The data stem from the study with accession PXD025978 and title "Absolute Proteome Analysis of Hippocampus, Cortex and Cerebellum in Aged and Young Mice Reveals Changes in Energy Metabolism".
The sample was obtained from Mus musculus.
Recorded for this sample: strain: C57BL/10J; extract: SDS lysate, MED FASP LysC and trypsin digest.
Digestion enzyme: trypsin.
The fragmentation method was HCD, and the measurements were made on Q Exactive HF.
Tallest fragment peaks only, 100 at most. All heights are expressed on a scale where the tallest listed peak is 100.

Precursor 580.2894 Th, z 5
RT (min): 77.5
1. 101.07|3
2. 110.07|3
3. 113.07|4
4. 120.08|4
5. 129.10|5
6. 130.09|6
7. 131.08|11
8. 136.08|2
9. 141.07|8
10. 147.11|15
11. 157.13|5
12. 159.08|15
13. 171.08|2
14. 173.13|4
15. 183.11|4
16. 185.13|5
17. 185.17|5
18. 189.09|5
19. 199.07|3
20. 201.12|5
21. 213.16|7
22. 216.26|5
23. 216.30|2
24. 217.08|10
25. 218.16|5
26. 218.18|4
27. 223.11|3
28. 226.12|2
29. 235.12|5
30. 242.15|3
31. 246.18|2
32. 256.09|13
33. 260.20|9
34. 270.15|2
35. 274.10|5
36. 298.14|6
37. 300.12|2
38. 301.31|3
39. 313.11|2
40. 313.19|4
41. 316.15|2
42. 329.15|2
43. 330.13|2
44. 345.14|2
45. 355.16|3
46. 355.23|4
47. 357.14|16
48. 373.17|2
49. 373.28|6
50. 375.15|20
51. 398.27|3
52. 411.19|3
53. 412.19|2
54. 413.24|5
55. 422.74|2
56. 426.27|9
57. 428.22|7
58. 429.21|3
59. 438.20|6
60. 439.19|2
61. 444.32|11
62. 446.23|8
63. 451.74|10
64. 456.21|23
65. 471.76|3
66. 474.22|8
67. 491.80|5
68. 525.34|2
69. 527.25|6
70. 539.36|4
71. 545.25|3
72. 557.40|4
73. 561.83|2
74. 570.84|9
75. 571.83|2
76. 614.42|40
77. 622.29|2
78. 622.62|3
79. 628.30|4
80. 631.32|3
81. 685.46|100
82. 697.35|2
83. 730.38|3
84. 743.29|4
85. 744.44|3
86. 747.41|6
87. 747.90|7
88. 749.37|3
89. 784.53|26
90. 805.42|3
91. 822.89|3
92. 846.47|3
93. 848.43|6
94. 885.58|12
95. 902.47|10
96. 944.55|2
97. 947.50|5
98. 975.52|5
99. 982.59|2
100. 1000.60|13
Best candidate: LPGVRTYIDPHTYEDPNQAVHEFAK
Certainty: weak, 55%
Next best: ASTDVASSRDPTVTMVWDQSSTKVSLK via the M+1 peak - very weak, 10%
Precursor neutral mass: 2896.411 Da
Assignments, assuming the first:
147.11,y1
130.09,y1-NH3
201.12,y2-NH3
129.10,y1-H2O
628.30,y11++
183.11,y3++
120.08,Imm-F
631.32,y5
110.07,Imm-H
730.38,y6
101.07,Imm-Q
136.08,Imm-Y
Apparently also in the isolation window: GTDTVAGIALIK (2+), giving b2 159.08, y2 260.20, b3 274.10, y3 373.28, b4 375.15, y4 444.32, b5 474.22, b6 545.25, y5 557.40, y6 614.42, y7 685.46, y8 784.53, y9 885.58, y10 1000.60